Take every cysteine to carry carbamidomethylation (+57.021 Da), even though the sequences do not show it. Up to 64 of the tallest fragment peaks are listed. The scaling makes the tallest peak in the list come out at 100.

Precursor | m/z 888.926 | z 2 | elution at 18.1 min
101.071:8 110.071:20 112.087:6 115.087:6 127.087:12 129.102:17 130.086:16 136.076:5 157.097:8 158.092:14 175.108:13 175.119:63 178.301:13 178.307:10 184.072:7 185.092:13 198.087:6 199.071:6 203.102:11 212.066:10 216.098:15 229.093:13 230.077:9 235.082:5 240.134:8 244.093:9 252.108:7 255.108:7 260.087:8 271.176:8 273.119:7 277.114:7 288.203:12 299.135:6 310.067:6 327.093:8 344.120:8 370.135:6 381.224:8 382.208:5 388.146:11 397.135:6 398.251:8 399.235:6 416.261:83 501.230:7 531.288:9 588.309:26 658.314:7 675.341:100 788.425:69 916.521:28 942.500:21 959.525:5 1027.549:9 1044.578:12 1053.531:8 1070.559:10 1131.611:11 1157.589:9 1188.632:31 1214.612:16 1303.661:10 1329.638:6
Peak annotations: no assignments
Likeliest peptide: none found

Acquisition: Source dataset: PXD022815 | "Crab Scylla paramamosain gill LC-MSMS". The sample derives from Scylla paramamosain. Digest: trypsin. Instrument and fragmentation method: Orbitrap Fusion Lumos, HCD.